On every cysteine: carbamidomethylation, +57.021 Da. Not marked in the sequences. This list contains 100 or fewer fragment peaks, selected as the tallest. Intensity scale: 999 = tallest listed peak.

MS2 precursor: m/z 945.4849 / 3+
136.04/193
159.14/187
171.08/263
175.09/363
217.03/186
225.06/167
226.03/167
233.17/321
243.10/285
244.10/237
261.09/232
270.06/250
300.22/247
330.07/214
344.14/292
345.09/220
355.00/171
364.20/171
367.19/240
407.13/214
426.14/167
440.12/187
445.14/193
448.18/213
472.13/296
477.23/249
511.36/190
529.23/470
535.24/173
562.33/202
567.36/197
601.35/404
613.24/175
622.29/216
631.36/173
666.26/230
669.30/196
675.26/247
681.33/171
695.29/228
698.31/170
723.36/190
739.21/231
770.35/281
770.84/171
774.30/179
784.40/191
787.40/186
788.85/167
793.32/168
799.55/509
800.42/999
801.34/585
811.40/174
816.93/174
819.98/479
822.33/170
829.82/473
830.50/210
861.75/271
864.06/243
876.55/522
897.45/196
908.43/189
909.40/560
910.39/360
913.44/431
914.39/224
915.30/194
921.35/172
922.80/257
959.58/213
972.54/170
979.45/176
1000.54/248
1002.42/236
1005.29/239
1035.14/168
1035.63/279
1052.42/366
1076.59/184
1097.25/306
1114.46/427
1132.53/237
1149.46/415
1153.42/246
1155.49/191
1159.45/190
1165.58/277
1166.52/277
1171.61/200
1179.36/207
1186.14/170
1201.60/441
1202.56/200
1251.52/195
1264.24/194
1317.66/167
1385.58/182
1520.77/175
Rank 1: FLTDINEDIDKSEISNSLGTLPIGSR (99%)
PTMs: none
Chemical formula: C122H200N32O45
Error: -0.6 ppm
Cleavages seen: 12 of 25
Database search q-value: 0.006
Taxon: Trichodesmium erythraeum
Labelled peaks:
* 800.42 = y8
* 801.34 = y8 M+1
* 909.40 = b16-H2O 2+ or b16-NH3 2+
* 829.82 = y16 2+
* 529.23 = y5
* 1201.60 = y12
* 913.44 = y9
* 1114.46 = y11
* 601.35 = y12 2+
* 175.09 = y1
* 233.17 = a2
* 1097.25 = b20 2+
* 344.14 = b3-H2O
* 243.10 = b2-H2O
* 477.23 = b4
* 1000.54 = y10
* 1153.42 = b21 2+
* 261.09 = b2
* 914.39 = y9 M+1
* 1202.56 = y12 M+1
* 1159.45 = b10-NH3
* 1520.77 = b13

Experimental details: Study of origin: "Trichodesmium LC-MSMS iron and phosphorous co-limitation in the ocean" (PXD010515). Organism of origin: Trichodesmium erythraeum IMS101. Sample conditions: strain: IMS101. Proteolysis: trypsin. Instrument of acquisition: Orbitrap Fusion. Fragment masses are of low resolution, good to about 0.5 m/z.